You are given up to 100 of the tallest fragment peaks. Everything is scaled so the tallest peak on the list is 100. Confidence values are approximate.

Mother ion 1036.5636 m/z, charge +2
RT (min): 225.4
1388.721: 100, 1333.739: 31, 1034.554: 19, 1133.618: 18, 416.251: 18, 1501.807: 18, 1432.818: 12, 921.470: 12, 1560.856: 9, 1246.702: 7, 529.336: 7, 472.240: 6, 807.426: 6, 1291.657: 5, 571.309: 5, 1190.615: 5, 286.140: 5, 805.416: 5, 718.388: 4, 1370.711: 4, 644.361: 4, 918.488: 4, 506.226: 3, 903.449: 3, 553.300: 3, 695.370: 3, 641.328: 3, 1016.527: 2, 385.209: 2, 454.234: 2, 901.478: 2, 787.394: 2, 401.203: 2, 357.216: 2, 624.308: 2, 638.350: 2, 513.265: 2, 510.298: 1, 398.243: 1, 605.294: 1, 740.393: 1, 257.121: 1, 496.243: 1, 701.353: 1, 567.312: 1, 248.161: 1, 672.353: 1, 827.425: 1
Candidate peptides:
1. DTLAAVIPTGGGTLSPGFLER (0.90)
Monoisotopic mass: 2071.0950 Da | Mass error: +8.5 ppm | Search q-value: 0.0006 | Order not shown by the fragments: D1-A4, G10-T13, P16-R21
Peak annotations: {"y6": 718.39, "y7": 805.42, "y8": 918.49, "y12": 1190.62, "y13": 1291.66, "y14": 1388.72, "y15": 1501.81, "b4": 401.20, "b5": 472.24, "b6": 571.31, "y6-17": 701.35, "y8-17": 901.48, "y14-18": 1370.71, "b5-18": 454.23, "b6-18": 553.30, "internal-TLAA": 357.22}
Probably mixed in: GIDVQQVSLVINYDLPATK, 2+, precursor 1037.07. Ions: y2 248.16, b3 286.14, b4 385.21, y4 416.25, b5 513.27, y5 529.34, b6 641.33, y6 644.36, b7 740.39, y7 807.43, b8 827.43, y8 921.47, y9 1034.55, y10 1133.62, y11 1246.70, y12 1333.74, y14 1560.86

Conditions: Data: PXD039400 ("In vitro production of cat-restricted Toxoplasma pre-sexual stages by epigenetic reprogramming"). The study covers Homo sapiens and Toxoplasma gondii RH. Experimental condition: strain: RH AP2XII-1 mAID / AP2XI-2 mAID; material: infected human foreskin fibroblast cells; genotype: AP2XII-1 and AP2XI-2 conditional double knockdown (auxin-inducible degron); treatment: indole-3-acetic acid (AP2 depletion); time: 48 h; medium: DMEM with 10% fetal bovine serum. The protein sample was treated with trypsin for digestion. Data acquired on Q Exactive HF.